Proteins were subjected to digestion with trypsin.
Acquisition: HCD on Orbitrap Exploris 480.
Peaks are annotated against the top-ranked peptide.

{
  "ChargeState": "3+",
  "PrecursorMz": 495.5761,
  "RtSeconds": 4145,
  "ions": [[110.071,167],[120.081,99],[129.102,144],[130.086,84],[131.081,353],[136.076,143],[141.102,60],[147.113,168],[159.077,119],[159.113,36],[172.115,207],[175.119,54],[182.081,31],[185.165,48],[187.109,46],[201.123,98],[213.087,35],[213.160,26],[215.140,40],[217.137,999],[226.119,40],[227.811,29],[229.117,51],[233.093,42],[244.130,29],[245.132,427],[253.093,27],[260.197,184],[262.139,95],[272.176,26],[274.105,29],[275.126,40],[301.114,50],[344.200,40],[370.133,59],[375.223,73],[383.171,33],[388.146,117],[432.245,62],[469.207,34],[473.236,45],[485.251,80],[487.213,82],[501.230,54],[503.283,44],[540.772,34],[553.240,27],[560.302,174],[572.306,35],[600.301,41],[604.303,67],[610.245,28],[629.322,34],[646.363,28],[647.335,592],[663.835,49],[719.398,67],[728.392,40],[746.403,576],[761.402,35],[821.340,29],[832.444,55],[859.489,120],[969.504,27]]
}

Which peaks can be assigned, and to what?
147.11: y1 +K, 262.14: y2 +D, 375.22: y3 +L, 832.44: y7, 969.50: y8 +H, 485.25: y8²⁺, 663.84: y11²⁺ +DLE, 159.08: b2 +SA, 274.11: b3 +D, 129.10: y1-H2O, 130.09: y1-NH3, 244.13: y2-H2O, 540.77: y9-H2O²⁺, 131.08: a2, 110.07: Imm-H

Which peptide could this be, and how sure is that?
SADLEHDQTLLDK (99%)
Further peaks fit a co-eluting peptide: MLVSGAGDIK/2 at m/z 495.77, with 245.13: b2, 260.20: y2, 344.20: b3, 432.25: y4, 503.28: y5, 560.30: y6, 647.34: y7, 746.40: y8, 859.49: y9